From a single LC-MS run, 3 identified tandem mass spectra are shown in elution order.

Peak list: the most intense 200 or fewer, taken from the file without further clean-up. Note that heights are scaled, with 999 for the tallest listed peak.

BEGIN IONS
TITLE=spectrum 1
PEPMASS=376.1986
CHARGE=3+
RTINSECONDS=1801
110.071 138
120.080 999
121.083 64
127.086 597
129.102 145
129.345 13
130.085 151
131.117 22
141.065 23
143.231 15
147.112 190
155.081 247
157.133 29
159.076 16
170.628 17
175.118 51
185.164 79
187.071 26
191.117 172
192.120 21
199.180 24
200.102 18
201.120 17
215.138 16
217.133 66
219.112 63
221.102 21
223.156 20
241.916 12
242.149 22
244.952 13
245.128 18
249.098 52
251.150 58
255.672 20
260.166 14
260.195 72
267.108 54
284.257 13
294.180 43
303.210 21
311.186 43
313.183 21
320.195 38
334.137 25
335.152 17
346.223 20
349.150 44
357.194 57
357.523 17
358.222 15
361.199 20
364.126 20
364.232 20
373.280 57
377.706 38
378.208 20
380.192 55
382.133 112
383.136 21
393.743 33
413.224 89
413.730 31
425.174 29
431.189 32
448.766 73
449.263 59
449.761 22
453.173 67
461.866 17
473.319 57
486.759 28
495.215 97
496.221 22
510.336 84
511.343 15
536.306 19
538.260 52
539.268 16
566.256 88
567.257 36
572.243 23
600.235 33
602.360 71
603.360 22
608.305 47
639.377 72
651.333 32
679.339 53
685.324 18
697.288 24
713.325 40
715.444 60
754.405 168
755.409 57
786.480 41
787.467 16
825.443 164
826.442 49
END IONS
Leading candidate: GPFADEHLLK - 0.99
Molecular formula: C52H79N13O15
Monoisotopic mass: 1125.5819 Da
Share of listed intensity explained: 74%
Backbone bonds with an ion: 9 of 9
Observed mass: 1125.574 Da
Peak identities:
- imm. H, 110.071
- imm. F, 120.080
- imm. F M+1, 121.083
- a2, 127.086
- y1-18, 129.102
- y1-17, 130.085
- y1, 147.112
- b2, 155.081
- internal AD-28, 159.076
- internal AD, 187.071
- internal FA-28, 191.117
- internal FA-28 M+1, 192.120
- internal PF-28, 217.133
- internal FA, 219.112
- internal HL-28, 223.156
- internal PF, 245.128
- internal EH-18, 249.098
- internal HL, 251.150
- y4^2+, 255.672
- y2, 260.195
- internal EH, 267.108
- y5-18^2+, 311.186
- y5^2+, 320.195
- internal FAD, 334.137
- y9^3+, 357.194
- internal DEH-18, 364.126
- internal HLL, 364.232
- y3, 373.280
- internal EHL, 380.192
- internal DEH, 382.133
- internal DEH M+1, 383.136
- y7^2+, 413.224
- y7^2+ M+1, 413.730
- internal PFAD, 431.189
- internal ADEH, 453.173
- y8^2+, 486.759
- internal DEHL, 495.215
- internal DEHL M+1, 496.221
- y4, 510.336
- y4 M+1, 511.343
- y5, 639.377
- internal PFADEH, 697.288
- y6, 754.405
- y6 M+1, 755.409
- y7, 825.443
- y7 M+1, 826.442

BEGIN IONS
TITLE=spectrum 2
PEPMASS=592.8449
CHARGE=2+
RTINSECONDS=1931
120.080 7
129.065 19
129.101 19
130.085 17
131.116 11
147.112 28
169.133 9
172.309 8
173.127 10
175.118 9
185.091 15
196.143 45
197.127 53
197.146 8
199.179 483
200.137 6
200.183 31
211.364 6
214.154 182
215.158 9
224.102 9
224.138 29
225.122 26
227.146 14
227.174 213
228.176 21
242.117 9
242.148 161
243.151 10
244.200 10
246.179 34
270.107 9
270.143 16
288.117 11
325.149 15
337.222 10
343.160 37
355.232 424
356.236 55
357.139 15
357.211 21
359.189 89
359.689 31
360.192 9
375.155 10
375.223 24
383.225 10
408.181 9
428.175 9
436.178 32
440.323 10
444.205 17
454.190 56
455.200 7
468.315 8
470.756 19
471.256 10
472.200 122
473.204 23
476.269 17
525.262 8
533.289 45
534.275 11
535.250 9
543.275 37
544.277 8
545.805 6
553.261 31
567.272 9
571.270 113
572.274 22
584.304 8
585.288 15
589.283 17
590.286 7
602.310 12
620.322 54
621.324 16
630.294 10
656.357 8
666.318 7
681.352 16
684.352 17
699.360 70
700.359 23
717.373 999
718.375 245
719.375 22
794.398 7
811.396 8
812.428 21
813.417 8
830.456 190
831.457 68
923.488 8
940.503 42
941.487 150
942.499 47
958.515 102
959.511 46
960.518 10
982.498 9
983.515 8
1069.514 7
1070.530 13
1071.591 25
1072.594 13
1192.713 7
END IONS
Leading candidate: IIQIPSGTEVK - 0.99
Molecular formula: C53H93N13O17
Monoisotopic mass: 1183.6812 Da
Share of listed intensity explained: 84%
Backbone bonds with an ion: 10 of 10
Observed mass: 1183.675 Da
Peak identities:
- y1-18, 129.101
- y1-17, 130.085
- y1, 147.112
- internal PS, 185.091
- a2, 199.179
- a2 M+1, 200.183
- internal IQ-28, 214.154
- internal IQ-28 M+1, 215.158
- b2, 227.174
- b2 M+1, 228.176
- internal IQ, 242.148
- internal IQ M+1, 243.151
- y2, 246.179
- internal GTE-18, 270.107
- internal GTE, 288.117
- b3-18, 337.222
- internal PSGT, 343.160
- b3, 355.232
- b3 M+1, 356.236
- y3-18, 357.211
- y7^2+, 359.189
- y7^2+ M+1, 359.689
- y7^2+ M+2, 360.192
- y3, 375.223
- a4, 440.323
- b4, 468.315
- y9-18^2+, 470.756
- y9-18^2+ M+1, 471.256
- internal PSGTE, 472.200
- internal PSGTE M+1, 473.204
- y4, 476.269
- y5, 533.289
- internal PSGTEV, 571.270
- internal PSGTEV M+1, 572.274
- y6-18, 602.310
- y6, 620.322
- y6 M+1, 621.324
- y7-18, 699.360
- y7-18 M+1, 700.359
- y7, 717.373
- y7 M+1, 718.375
- y7 M+2, 719.375
- y8, 830.456
- y8 M+1, 831.457
- y9-18, 940.503
- y9-17, 941.487
- y9, 958.515
- y9 M+1, 959.511
- y9 M+2, 960.518
- y10, 1071.591
- y10 M+1, 1072.594

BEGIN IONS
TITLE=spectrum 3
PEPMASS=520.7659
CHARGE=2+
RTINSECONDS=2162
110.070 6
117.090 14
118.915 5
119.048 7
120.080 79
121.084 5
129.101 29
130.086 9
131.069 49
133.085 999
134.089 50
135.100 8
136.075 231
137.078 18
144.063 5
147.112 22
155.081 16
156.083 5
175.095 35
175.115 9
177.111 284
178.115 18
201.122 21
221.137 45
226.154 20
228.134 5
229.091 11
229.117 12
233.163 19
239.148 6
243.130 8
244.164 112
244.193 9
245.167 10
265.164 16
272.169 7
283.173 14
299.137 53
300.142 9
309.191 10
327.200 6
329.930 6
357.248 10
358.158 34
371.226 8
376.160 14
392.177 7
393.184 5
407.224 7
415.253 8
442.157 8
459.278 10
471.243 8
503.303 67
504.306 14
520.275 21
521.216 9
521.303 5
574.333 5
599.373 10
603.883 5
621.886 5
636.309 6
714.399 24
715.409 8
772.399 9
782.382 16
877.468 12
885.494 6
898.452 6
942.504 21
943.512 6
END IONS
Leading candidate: YYDLEIPK - 0.99
Molecular formula: C50H73N9O15
Monoisotopic mass: 1039.5226 Da
Share of listed intensity explained: 22%
Backbone bonds with an ion: 6 of 7
Observed mass: 1039.517 Da
Peak identities:
- y1-18, 129.101
- y1-17, 130.086
- imm. Y, 136.075
- imm. Y M+1, 137.078
- y1, 147.112
- y2-18, 226.154
- y2, 244.164
- y2 M+1, 245.167
- a2, 299.137
- a2 M+1, 300.142
- y3, 357.248
- b3, 442.157
- y5, 599.373
- y6, 714.399
- y6 M+1, 715.409
- y7, 877.468

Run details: The proteins had been digested by trypsin. Measured on Orbitrap Exploris 480 (HCD).